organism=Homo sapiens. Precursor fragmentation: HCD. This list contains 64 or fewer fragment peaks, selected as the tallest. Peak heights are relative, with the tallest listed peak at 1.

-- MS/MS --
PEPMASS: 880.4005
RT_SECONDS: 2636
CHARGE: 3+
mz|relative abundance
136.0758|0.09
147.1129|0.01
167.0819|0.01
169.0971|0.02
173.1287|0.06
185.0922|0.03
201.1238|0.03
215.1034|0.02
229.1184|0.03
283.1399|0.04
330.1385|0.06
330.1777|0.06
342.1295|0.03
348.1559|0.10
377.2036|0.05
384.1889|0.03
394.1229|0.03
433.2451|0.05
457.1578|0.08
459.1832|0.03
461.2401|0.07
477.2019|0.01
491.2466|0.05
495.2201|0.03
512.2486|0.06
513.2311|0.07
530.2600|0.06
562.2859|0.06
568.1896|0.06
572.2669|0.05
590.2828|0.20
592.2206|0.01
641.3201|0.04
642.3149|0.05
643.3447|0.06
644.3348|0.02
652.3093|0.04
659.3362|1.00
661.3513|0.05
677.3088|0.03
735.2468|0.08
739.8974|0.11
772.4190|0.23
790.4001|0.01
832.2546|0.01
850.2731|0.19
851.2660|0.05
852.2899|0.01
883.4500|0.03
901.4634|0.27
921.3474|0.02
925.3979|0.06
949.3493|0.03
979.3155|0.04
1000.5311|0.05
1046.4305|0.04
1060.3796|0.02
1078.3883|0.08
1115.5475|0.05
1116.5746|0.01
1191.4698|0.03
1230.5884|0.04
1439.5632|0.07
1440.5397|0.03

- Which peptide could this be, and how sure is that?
  SIPSYIEPEDDYDDVEIPANTEK
Reliability: 0.98

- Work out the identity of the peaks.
  Imm-Y	136.0758
y1	147.1129
int PS-H2O	167.0819
int PA	169.0971
a2	173.1287
int PS	185.0922
b2	201.1238
int DV	215.1034
int VE	229.1184
int PAN	283.1399
int PED	342.1295
int PSY	348.1559
y3	377.2036
int PANT	384.1889
int DDY	394.1229
int PEDD	457.1578
int IPSY	461.2401
y4	491.2466
int PANTE	513.2311
b5-H2O	530.2600
y5	562.2859
int PSYIE	590.2828
y6-H2O	641.3201
y6-NH3	642.3149
b6-H2O	643.3447
y6	659.3362
b6	661.3513
int PEDDYD	735.2468
y7	772.4190
b7	790.4001
y8-H2O	883.4500
y8	901.4634
y16(2+)	925.3979
y9	1000.5311
y10	1115.5475
y11	1230.5884